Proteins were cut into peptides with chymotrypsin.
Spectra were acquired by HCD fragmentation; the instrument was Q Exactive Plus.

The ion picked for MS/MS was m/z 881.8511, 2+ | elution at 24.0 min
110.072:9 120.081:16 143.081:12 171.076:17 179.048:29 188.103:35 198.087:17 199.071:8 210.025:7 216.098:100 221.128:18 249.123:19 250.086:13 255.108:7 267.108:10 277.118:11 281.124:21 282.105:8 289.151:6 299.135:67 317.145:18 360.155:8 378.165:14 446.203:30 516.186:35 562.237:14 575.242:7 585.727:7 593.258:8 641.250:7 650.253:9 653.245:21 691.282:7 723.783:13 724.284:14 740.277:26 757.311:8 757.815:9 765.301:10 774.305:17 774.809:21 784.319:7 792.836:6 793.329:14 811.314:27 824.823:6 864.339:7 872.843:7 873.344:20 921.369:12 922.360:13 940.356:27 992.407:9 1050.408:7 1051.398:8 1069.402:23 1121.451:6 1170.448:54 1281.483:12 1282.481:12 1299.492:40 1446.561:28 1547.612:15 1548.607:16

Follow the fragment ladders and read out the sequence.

The precursor, m/z 881.8511 with charge state 2+, has neutral mass 1761.688 Da.

y series, read from the C-terminus, starting from water plus a proton (19.018):
y1 179.048: +160.030 = C(+57.02)
y2 250.086: +71.038 = A
y4 516.186: +266.100 = possibly E + H (order not shown)
y5 653.245: +137.059 = H
y6 740.277: +87.032 = S
y7 811.314: +71.037 = A
y8 940.356: +129.042 = E
y9 1069.402: +129.046 = E
y10 1170.448: +101.046 = T
y11 1299.492: +129.044 = E
y12 1446.561: +147.069 = F
y13 1547.612: +101.051 = T
Beyond the last y ion, up to the whole peptide (MH+): 215.08 = possibly N + T, or Q + S (order not shown)

Series: b; read from: N-terminus; start: a proton (1.007):
b2 216.098: +215.091 = possibly N + T, or Q + S (order not shown)
b3 317.145: +101.047 = T
b5 593.258: +276.113 = possibly E + F (order not shown)

The steps fix {215.091}TFETEEASH{266.100}AC[+57.0215], where a mass stands for residues that they leave open.

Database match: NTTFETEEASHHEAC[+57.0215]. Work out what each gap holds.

NT weighs 215.091, for the gap of 215.091.
HE weighs 266.102, for the gap of 266.100.
Its calculated mass is 1761.690 Da, and the precursor gives 1761.688.

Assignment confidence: very high
Ion assignments:
110.07	imm. H
120.08	imm. F
179.05	y1
188.10	a2
198.09	b2-H2O
199.07	b2-NH3
216.10	b2
221.13	int(TF-CO)
249.12	int(TF)
250.09	y2
267.11	int(HE)
277.12	int(FE)
289.15	a3
299.14	b3-H2O
317.15	b3
360.16	int(TFE-H2O)
378.17	int(TFE)
446.20	b4-H2O
516.19	y4
575.24	b5-H2O
585.73	y10 2+
593.26	b5
650.25	y11 2+
653.25	y5
723.78	y12 2+
724.28	y12 2+ 13C
740.28	y6
757.31	b13 2+
757.82	b13 2+ 13C
765.30	y13-H2O 2+
774.31	y13 2+
774.81	y13 2+ 13C
784.32	b14-NH3 2+
792.84	b14 2+
811.31	y7
824.82	y14 2+
872.84	p-H2O 2+
873.34	p-NH3 2+
940.36	y8
1051.40	y9-H2O
1069.40	y9
1170.45	y10
1281.48	y11-H2O
1282.48	y11-H2O 13C
1299.49	y11
1446.56	y12
1547.61	y13
1548.61	y13 13C